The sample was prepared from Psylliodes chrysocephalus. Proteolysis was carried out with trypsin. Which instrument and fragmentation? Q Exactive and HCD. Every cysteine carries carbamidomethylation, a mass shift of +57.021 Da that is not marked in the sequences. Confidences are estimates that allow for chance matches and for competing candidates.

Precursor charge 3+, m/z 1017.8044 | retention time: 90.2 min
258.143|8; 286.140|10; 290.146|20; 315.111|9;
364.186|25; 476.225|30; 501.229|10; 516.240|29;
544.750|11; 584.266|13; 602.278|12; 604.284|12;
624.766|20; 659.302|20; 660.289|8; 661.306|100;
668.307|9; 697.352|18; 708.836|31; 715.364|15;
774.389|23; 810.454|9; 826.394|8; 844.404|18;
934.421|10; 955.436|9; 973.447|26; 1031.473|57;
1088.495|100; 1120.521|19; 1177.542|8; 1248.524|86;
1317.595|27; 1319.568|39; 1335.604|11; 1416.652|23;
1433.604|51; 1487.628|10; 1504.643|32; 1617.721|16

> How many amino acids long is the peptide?
It has 28 residues.

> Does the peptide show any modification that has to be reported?
Nope.

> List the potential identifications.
{"DGISQTLEEFGGTVLANACGPCIGQWDR": "99%"}

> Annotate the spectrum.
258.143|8 a3; 286.140|10 b3; 290.146|20 y2; 315.111|9 int CGP;
364.186|25 ?; 476.225|30 y3; 501.229|10 b5; 516.240|29 y8++;
544.750|11 y9++; 584.266|13 b6-H2O; 602.278|12 b6; 604.284|12 y4;
624.766|20 y10++; 659.302|20 ?; 660.289|8 y11++; 661.306|100 y5;
668.307|9 ?; 697.352|18 b7-H2O; 708.836|31 ?; 715.364|15 b7;
774.389|23 y6; 810.454|9 ?; 826.394|8 b8-H2O; 844.404|18 b8;
934.421|10 y7; 955.436|9 b9-H2O; 973.447|26 b9; 1031.473|57 y8;
1088.495|100 y9; 1120.521|19 b10; 1177.542|8 b11; 1248.524|86 y10;
1317.595|27 b13-H2O; 1319.568|39 y11; 1335.604|11 b13; 1416.652|23 b14-H2O;
1433.604|51 y12; 1487.628|10 y13-NH3; 1504.643|32 y13; 1617.721|16 y14